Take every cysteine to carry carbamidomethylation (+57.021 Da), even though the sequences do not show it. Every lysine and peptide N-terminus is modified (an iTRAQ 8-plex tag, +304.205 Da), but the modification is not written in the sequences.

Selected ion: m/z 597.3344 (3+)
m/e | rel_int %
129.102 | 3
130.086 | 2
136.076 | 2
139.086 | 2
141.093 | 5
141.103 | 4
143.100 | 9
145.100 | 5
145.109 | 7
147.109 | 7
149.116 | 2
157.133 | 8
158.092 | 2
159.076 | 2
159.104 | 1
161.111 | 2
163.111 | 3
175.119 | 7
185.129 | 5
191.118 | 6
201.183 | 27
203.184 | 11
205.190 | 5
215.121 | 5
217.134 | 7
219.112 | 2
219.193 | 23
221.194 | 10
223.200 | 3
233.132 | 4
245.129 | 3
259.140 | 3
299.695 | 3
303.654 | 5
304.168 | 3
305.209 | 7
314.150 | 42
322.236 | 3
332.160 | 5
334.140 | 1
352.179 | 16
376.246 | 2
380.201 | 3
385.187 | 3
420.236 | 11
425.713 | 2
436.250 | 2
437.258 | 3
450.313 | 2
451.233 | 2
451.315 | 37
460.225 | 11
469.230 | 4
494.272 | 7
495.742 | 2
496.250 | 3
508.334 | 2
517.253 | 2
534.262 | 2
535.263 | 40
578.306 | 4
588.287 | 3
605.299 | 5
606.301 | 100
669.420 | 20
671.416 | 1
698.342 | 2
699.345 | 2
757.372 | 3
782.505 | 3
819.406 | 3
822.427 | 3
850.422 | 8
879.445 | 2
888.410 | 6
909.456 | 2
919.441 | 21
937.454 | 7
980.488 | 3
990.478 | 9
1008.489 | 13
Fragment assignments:
y1	451.315
y2++	299.695
y3	669.420
y4	782.505
b1	420.236
b2	535.263
b3	606.301
b5	850.422
b6	937.454
b7	1008.489
b2-H2O	517.253
b3-H2O	588.287
b6-H2O	919.441
b7-H2O	990.478
a3	578.306
a5	822.427
a6	909.456
a7	980.488
internal-AL-CO	157.133
internal-SA	159.076
internal-AL	185.129
internal-AF-CO	191.118
internal-PF-CO	217.134
internal-AF	219.112
internal-PF	245.129
internal-PFS-H2O	314.150
internal-PFS	332.160
cleaved tag	305.209
Ranked matches:
* DDAPFSALAFK	near certain
Modified residues: only the fixed ones
Calculated monoisotopic mass: 1788.9872 Da
Explained intensity: 59%
Backbone bonds with an ion: 9 of 10
Source protein: Elongation factor G (fus, B0JSE1)
Taxon: Microcystis aeruginosa
Stretches of unproven order: P4-F5

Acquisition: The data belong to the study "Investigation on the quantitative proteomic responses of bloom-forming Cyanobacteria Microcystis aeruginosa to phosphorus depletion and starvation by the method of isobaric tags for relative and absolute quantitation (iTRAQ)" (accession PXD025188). The material is from Microcystis aeruginosa. Sample details: strain: FACHB-905; material: cells; medium: BG-11 with varied phosphorus; time: 7 days; mixed conditions: phosphorus 5.4 mg/L (2 replicates), 0.054 mg/L (3 replicates), 0 mg/L (3 replicates); fraction: SCX fraction 6. Proteolysis was carried out with trypsin. How were the spectra acquired? On Q Exactive HF, using HCD.